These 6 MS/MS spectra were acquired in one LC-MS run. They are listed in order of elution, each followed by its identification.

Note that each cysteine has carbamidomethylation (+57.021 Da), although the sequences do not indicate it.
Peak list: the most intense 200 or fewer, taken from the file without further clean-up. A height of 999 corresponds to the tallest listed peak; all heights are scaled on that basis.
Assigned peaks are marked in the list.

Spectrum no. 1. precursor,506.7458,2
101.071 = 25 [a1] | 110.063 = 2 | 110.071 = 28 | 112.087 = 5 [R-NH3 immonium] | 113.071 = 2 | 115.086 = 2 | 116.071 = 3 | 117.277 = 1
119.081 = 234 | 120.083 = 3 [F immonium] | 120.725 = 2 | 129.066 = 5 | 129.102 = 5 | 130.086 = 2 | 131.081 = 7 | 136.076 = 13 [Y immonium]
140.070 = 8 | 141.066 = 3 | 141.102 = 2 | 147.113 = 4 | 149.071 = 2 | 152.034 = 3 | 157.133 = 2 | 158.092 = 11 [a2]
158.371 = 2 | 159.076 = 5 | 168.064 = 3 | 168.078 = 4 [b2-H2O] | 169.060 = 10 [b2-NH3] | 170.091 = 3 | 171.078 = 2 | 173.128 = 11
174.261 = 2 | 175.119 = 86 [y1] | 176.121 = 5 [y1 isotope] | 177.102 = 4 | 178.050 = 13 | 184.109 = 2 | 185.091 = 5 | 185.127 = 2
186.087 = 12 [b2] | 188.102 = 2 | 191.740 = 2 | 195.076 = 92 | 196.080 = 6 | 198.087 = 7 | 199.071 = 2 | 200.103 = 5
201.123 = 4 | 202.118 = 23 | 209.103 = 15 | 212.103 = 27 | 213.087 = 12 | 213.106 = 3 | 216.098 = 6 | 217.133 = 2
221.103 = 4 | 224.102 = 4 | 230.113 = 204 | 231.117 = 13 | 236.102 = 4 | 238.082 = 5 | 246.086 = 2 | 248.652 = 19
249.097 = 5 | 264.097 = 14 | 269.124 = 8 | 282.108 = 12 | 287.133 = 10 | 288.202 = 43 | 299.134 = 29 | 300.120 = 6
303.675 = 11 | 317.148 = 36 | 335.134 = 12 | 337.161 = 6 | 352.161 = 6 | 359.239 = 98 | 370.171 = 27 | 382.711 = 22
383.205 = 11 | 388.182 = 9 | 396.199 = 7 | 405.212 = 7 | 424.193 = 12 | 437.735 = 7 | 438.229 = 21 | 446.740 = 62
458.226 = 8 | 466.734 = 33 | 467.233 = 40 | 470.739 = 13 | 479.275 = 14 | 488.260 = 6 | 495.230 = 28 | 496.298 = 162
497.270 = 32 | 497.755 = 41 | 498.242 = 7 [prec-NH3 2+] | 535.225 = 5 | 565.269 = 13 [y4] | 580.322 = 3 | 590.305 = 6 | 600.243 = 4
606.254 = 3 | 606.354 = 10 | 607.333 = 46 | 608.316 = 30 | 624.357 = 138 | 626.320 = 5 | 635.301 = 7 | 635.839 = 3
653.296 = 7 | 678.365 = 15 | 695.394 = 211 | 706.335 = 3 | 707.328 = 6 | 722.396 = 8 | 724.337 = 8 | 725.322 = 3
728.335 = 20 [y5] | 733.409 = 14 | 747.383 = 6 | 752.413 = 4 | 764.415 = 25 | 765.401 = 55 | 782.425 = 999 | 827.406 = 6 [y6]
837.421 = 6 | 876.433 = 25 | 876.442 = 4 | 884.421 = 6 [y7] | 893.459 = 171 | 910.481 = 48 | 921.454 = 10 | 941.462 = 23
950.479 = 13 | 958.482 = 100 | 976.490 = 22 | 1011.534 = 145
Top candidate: QGVYENFR - fairly confident

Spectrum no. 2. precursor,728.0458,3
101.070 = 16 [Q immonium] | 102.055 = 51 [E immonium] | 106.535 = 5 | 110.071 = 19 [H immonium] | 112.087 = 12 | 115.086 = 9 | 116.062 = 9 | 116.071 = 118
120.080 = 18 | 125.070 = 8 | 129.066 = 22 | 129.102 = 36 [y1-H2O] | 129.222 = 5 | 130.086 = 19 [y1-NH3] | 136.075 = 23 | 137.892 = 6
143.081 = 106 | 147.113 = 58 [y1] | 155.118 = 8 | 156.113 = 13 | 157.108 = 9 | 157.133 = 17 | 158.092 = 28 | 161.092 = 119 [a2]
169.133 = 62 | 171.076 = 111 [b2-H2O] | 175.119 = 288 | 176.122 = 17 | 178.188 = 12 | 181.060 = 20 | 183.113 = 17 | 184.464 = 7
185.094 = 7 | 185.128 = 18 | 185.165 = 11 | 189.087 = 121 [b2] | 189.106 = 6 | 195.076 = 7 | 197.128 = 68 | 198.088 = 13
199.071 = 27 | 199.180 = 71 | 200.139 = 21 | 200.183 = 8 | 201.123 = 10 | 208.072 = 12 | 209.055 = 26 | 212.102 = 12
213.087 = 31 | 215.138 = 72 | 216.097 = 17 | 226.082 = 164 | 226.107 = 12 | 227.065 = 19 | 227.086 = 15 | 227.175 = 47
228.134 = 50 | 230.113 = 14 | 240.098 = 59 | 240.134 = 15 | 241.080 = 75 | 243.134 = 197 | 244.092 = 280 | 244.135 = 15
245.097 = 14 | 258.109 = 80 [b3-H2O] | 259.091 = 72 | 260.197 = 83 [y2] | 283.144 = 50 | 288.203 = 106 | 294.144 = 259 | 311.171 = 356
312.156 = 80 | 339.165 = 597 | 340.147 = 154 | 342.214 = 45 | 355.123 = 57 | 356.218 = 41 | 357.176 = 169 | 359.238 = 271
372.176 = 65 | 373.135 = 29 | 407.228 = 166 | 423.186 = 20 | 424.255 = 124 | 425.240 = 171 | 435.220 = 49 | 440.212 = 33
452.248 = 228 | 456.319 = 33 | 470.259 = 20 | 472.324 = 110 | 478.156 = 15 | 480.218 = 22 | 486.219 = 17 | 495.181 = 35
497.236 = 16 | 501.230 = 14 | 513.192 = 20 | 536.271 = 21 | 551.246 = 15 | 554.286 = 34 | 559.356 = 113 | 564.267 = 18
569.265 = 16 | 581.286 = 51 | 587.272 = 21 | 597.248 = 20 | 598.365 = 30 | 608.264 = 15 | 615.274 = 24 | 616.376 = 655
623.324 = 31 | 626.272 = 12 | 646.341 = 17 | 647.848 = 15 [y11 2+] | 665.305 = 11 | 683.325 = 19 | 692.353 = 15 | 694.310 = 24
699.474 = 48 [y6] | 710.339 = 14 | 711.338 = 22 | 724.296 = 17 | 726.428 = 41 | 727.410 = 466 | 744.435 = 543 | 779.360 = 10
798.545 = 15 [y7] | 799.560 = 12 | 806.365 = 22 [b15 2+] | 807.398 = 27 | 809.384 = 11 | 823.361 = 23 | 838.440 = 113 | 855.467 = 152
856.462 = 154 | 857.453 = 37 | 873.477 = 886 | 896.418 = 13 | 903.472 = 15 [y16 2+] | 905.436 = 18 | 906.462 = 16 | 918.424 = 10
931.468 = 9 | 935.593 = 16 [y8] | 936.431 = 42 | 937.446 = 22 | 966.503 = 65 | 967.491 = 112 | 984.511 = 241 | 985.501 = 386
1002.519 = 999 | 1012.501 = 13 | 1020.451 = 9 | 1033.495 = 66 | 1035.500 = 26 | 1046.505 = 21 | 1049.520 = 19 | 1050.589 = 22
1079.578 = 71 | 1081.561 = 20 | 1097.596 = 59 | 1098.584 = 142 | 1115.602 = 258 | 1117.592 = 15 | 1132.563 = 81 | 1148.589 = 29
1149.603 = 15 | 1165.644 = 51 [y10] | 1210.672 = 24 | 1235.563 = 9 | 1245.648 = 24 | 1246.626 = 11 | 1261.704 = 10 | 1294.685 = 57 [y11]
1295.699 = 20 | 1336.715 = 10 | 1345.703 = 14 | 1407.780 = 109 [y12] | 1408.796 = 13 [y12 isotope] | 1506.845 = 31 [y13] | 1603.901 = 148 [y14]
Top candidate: STSTSDPVIEDDHVQVLVLK - fairly confident

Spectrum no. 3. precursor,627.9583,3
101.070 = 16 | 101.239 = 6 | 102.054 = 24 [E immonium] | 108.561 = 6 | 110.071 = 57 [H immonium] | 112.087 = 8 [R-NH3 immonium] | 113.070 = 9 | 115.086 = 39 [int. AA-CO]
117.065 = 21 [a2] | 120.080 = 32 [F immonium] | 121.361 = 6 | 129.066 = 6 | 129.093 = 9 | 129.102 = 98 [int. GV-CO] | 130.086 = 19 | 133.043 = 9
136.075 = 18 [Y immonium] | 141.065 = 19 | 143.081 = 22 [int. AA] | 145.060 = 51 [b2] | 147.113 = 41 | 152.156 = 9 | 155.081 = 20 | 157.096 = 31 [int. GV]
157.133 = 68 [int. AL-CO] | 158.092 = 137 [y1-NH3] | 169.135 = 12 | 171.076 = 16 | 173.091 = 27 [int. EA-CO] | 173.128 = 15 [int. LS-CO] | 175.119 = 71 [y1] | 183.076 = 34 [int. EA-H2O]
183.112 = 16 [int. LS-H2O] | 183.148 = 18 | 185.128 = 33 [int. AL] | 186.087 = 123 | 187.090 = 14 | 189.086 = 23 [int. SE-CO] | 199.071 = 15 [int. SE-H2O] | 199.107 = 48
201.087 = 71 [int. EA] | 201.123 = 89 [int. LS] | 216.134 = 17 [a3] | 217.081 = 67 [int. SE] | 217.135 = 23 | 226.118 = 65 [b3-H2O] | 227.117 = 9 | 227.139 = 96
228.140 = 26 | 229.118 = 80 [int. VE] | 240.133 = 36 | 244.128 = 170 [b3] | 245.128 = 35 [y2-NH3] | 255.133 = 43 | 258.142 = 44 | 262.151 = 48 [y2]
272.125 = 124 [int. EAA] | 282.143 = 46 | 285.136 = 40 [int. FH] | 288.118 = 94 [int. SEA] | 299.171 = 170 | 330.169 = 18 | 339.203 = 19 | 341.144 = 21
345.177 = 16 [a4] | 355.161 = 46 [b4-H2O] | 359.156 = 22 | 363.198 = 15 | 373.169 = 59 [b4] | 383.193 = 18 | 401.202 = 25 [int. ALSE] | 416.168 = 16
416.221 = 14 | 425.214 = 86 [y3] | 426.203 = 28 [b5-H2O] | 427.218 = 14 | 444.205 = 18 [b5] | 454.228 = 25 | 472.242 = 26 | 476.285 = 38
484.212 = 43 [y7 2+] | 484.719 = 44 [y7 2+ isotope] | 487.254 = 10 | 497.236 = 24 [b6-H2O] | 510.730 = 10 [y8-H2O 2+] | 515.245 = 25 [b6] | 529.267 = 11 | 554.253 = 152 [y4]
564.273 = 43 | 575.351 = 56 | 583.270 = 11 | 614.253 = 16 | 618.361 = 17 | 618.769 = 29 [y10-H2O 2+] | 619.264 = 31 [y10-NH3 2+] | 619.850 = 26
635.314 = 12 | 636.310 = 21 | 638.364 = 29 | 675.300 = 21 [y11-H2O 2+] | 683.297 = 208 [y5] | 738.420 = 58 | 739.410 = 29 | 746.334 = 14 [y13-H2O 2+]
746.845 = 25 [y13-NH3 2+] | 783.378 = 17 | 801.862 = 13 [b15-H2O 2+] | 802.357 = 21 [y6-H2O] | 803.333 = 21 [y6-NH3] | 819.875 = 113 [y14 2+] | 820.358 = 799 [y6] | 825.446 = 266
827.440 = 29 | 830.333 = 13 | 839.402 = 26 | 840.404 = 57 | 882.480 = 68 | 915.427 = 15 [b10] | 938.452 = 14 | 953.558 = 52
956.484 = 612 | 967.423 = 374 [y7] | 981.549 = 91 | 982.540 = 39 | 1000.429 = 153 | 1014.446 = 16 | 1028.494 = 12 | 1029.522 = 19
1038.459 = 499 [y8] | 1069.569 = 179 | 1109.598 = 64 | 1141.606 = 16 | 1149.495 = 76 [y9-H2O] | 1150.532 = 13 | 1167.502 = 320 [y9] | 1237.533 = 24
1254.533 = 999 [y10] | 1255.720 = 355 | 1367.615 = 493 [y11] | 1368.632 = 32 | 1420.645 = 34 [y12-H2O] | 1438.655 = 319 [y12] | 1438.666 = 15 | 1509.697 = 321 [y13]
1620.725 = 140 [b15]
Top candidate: SGVEAALSEAFHEEYSR - confident

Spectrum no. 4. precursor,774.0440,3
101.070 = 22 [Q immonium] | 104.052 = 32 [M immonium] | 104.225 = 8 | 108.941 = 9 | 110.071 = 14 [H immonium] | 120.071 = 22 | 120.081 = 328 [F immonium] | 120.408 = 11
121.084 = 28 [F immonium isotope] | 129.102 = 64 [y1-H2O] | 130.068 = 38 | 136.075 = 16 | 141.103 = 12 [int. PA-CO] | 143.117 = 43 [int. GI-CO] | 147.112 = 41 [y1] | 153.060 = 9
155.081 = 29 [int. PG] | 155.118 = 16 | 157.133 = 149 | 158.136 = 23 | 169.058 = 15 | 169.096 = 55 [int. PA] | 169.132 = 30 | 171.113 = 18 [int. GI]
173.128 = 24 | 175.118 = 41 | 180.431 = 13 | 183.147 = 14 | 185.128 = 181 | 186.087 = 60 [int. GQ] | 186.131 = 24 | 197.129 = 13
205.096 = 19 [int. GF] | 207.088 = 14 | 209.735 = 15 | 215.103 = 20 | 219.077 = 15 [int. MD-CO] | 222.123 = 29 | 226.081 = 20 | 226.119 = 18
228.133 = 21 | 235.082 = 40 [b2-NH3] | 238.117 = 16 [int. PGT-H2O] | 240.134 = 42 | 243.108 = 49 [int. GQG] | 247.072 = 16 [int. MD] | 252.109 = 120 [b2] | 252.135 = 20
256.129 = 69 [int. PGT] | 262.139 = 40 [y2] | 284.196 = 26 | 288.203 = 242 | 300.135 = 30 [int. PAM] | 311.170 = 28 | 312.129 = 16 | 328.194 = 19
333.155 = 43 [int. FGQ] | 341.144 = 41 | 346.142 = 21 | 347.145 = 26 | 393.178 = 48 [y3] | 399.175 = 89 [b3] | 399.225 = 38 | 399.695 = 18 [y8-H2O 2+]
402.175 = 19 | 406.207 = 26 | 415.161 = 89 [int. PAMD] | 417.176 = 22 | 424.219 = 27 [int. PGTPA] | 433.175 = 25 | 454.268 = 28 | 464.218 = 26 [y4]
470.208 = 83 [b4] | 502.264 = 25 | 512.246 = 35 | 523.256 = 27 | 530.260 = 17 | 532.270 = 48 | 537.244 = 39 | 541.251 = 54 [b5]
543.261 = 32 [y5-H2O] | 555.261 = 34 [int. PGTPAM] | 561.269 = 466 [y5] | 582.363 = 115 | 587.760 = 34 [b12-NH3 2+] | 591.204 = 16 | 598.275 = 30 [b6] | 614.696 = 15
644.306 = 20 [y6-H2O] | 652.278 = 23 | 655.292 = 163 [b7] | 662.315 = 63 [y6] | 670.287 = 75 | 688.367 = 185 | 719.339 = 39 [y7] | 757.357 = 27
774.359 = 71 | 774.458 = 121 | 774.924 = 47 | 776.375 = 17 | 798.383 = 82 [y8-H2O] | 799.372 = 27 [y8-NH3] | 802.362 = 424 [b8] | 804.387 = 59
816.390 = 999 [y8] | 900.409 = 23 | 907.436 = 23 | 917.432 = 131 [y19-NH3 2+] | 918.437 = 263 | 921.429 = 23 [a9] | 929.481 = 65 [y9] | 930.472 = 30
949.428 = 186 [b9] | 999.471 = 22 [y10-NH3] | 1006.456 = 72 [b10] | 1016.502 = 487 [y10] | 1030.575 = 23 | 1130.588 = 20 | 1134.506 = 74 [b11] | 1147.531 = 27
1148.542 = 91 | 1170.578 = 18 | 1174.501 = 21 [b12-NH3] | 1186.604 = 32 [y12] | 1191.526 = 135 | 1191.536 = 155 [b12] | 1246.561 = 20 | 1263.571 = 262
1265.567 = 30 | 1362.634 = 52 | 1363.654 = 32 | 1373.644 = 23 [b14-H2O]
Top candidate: NHFAAGGFFGQGISLPGTPAMDK - confident

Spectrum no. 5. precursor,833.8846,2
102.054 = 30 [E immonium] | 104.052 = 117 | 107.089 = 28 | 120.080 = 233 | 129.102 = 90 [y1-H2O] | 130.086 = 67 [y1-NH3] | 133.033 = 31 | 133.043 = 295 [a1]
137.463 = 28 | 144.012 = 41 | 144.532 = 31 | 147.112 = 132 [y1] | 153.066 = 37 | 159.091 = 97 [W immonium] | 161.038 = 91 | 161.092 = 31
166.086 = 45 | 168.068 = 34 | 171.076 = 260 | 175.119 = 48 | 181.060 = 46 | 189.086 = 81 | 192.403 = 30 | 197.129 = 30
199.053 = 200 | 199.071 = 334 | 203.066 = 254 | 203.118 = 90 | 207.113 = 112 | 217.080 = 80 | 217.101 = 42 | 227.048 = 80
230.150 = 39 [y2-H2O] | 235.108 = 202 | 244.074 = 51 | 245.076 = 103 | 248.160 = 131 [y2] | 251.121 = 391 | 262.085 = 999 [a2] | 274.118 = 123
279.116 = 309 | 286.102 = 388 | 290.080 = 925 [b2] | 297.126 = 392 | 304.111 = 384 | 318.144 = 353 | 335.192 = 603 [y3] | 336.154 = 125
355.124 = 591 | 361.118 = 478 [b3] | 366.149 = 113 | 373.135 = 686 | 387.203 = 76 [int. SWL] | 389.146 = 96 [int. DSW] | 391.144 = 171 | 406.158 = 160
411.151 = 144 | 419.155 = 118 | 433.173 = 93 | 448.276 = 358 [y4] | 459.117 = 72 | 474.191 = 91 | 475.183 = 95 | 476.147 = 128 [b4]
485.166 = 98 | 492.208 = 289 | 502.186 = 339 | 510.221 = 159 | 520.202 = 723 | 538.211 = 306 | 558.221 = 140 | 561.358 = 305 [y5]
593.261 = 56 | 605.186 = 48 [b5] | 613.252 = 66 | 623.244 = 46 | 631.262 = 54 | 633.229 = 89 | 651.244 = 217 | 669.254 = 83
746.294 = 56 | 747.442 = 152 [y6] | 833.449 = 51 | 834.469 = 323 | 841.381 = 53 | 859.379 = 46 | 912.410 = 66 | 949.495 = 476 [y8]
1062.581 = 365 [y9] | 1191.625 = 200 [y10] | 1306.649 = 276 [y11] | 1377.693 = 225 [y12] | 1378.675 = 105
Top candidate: CEADELDSWLLSTK - confident

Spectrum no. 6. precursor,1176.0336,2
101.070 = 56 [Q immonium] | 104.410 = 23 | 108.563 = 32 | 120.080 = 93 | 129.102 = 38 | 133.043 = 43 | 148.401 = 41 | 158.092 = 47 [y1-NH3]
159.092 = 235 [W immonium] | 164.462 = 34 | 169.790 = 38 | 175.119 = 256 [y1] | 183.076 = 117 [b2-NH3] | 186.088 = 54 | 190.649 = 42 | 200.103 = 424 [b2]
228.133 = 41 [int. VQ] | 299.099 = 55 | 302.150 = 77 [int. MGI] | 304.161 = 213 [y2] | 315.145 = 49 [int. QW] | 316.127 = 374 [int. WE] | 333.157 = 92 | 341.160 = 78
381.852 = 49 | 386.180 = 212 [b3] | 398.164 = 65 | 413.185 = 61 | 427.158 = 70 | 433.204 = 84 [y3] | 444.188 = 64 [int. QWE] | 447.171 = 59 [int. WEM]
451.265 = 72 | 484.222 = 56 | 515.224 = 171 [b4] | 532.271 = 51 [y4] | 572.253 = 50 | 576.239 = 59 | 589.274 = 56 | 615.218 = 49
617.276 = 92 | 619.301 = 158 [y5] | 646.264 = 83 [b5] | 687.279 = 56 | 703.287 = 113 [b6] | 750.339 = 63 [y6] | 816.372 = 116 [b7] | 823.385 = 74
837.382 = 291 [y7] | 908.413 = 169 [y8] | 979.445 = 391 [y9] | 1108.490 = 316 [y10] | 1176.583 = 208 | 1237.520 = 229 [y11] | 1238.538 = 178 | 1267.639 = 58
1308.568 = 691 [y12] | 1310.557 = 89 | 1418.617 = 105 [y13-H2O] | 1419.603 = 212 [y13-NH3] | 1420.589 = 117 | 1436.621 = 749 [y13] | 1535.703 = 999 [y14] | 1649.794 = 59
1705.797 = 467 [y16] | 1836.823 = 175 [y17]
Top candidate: AQWEMGIVQAEEAASMSVEER - confident

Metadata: Conditions of this sample: material: cells. Proteolytic enzyme: trypsin. Mass spectrometer: Orbitrap Fusion Lumos.